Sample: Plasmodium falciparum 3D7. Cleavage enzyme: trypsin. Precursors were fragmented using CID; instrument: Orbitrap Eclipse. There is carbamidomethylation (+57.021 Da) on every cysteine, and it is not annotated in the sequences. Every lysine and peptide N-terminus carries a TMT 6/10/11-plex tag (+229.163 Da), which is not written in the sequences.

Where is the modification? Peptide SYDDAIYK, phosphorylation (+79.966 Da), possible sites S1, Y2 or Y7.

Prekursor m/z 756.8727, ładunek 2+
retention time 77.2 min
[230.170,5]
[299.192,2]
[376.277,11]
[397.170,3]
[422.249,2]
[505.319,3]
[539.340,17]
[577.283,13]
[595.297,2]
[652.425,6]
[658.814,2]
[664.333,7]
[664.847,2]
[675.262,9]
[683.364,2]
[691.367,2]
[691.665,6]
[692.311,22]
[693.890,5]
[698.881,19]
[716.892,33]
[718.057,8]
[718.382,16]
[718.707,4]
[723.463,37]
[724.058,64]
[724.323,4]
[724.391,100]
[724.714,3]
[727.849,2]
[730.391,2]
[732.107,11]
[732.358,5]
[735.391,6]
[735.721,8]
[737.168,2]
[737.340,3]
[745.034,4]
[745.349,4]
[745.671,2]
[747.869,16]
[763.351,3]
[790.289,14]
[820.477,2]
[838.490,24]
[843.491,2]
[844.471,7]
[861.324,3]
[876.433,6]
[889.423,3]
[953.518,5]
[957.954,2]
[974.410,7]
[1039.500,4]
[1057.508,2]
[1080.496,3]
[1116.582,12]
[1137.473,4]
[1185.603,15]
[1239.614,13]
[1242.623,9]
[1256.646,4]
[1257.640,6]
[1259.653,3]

The ions b1 at 397.170 and y7 at 1116.582 fit S1 and not Y2. Modification at S1 explains y2 at 539.340, y4 at 723.463 and y5 at 838.490; modification at Y7 does not. S1 bears the modification, and the peptide is S(ph)YDDAIYK.

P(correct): 99%
Peaks accounted for: 723.46: y4; 838.49: y5; 692.31: b4-H3PO4; 539.34: y2; 747.87: parent-H2O++; 790.29: b4; 577.28: b3-H3PO4; 1116.58: y7; 376.28: y1; 675.26: b3; 974.41: b6; 876.43: b6-H3PO4; 652.43: y3; 230.17: whole tag; 953.52: y6; 1039.50: b7-H3PO4; 1137.47: b7; 861.32: b5; 763.35: b5-H3PO4; 397.17: b1; 820.48: y5-H2O